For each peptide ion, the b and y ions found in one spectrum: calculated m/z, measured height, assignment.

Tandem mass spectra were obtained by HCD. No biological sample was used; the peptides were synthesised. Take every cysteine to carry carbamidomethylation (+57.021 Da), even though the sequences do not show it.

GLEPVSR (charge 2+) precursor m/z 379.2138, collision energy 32
171.113 | 28.0 = b(2)
175.119 | 13.0 = y(1)
229.640 | 13.0 = y(4)(2+)
262.151 | 24.0 = y(2)
300.155 | 1.0 = b(3)
361.219 | 14.0 = y(3)
458.272 | 100.0 = y(4)
587.315 | 22.0 = y(5)

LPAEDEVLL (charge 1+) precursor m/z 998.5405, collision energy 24
211.144 | 1.0 = b(2)
411.224 | 7.0 = b(4)
526.251 | 9.0 = b(5)
655.293 | 23.0 = b(6)
717.367 | 1.0 = y(6)
754.362 | 100.0 = b(7)
867.446 | 62.0 = b(8)
885.456 | 5.0 = y(8)

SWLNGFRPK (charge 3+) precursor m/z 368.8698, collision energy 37
147.113 | 18.0 = y(1)
244.166 | 34.0 = y(2)
274.119 | 31.0 = b(2)
302.682 | 6.0 = y(5)(2+)
359.703 | 3.0 = y(6)(2+)
387.203 | 5.0 = b(3)
400.267 | 18.0 = y(3)
547.335 | 15.0 = y(4)
604.357 | 91.0 = y(5)
718.399 | 100.0 = y(6)
831.484 | 12.0 = y(7)

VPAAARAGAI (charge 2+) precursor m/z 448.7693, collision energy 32
132.102 | 4.0 = y(1)
197.128 | 8.0 = b(2)
268.166 | 2.0 = b(3)
399.235 | 96.0 = y(9)(2+)
487.299 | 2.0 = y(5)
558.336 | 14.0 = y(6)
629.373 | 60.0 = y(7)
700.410 | 100.0 = y(8)
797.463 | 30.0 = y(9)

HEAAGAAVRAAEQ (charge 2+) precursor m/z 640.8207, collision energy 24
147.076 | 15.0 = y(1)
267.109 | 100.0 = b(2)
276.119 | 3.0 = y(2)
338.146 | 25.0 = b(3)
409.183 | 26.0 = b(4)
432.228 | 3.0 = b(9)(2+)
466.204 | 5.0 = b(5)
503.265 | 4.0 = b(11)(2+)
537.242 | 11.0 = b(6)
567.786 | 31.0 = b(12)(2+)
574.294 | 9.0 = y(5)
608.279 | 5.0 = b(7)
673.363 | 7.0 = y(6)
707.347 | 6.0 = b(8)
744.400 | 11.0 = y(7)
815.437 | 6.0 = y(8)
863.448 | 3.0 = b(9)
872.458 | 27.0 = y(9)
943.496 | 30.0 = y(10)
1005.522 | 4.0 = b(11)
1014.533 | 95.0 = y(11)
1134.565 | 5.0 = b(12)
1143.575 | 29.0 = y(12)

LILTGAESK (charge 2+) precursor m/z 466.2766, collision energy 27
227.175 | 50.0 = b(2)
234.145 | 7.0 = y(2)
340.259 | 3.0 = b(3)
353.193 | 3.0 = y(7)(2+)
363.187 | 2.0 = y(3)
434.225 | 2.0 = y(4)
441.307 | 1.0 = b(4)
491.246 | 16.0 = y(5)
592.294 | 33.0 = y(6)
705.378 | 100.0 = y(7)
818.462 | 6.0 = y(8)

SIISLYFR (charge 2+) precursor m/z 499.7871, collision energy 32
175.119 | 10.0 = y(1)
201.123 | 50.0 = b(2)
314.207 | 5.0 = b(3)
322.187 | 5.0 = y(2)
401.239 | 1.0 = b(4)
485.251 | 20.0 = y(3)
598.335 | 24.0 = y(4)
685.367 | 100.0 = y(5)
798.451 | 95.0 = y(6)

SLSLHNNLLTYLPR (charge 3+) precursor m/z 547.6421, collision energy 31
175.119 | 3.0 = y(1)
201.123 | 12.0 = b(2)
272.172 | 15.0 = y(2)
288.155 | 2.0 = b(3)
325.187 | 2.0 = y(5)(2+)
383.696 | 5.0 = b(7)(2+)
385.256 | 18.0 = y(3)
440.238 | 5.0 = b(8)(2+)
538.298 | 4.0 = b(5)
548.319 | 44.0 = y(4)
620.844 | 8.0 = y(10)(2+)
649.367 | 100.0 = y(5)
652.341 | 4.0 = b(6)
720.902 | 8.0 = y(12)(2+)
762.451 | 30.0 = y(6)
766.384 | 28.0 = b(7)
875.535 | 1.0 = y(7)
879.468 | 23.0 = b(8)
989.578 | 2.0 = y(8)
992.552 | 3.0 = b(9)
1103.621 | 3.0 = y(9)

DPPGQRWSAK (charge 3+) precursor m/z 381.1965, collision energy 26
147.113 | 5.0 = y(1)
213.087 | 5.0 = b(2)
218.150 | 2.0 = y(2)
416.725 | 8.0 = y(7)(2+)
465.251 | 100.0 = y(8)(2+)
513.778 | 3.0 = y(9)(2+)
832.442 | 5.0 = y(7)

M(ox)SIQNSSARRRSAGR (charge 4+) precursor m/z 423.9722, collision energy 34
175.119 | 17.0 = y(1)
235.075 | 7.0 = b(2)
273.659 | 5.0 = y(5)(2+)
339.532 | 7.0 = y(9)(3+)
348.159 | 6.0 = b(3)
351.710 | 4.0 = y(6)(2+)
368.543 | 24.0 = y(10)(3+)
390.210 | 7.0 = y(4)
406.557 | 42.0 = y(11)(3+)
435.226 | 12.0 = b(11)(3+)
449.243 | 100.0 = y(12)(3+)
486.938 | 57.0 = y(13)(3+)
515.949 | 51.0 = y(14)(3+)
652.336 | 3.0 = b(11)(2+)